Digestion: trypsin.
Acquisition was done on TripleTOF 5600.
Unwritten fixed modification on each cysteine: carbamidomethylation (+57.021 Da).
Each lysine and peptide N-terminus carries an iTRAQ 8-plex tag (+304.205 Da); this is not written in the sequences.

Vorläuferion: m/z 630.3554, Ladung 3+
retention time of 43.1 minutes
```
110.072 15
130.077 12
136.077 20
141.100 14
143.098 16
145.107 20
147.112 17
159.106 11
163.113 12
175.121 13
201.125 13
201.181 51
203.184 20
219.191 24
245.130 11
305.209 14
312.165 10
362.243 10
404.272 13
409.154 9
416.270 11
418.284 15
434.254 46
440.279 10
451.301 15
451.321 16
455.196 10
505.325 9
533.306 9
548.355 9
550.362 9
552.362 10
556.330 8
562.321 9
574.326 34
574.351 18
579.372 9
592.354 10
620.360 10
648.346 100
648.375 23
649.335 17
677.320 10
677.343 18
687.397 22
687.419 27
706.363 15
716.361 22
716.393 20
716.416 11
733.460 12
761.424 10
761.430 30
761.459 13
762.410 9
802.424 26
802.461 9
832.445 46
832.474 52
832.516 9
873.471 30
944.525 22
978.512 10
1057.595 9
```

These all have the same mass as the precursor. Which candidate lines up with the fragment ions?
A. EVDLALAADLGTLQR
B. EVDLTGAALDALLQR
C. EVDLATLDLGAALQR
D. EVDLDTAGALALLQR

The answer is A, EVDLALAADLGTLQR.

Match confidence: 0.99
Annotation:
175.121 y1
305.209 whole tag
416.270 y3
434.254 b1
505.325 a2
556.330 y5-H2O
574.326 y5
620.360 a3
648.346 b3
687.419 y6
761.430 b4
832.474 b5
873.471 y8
944.525 y9
1057.595 y10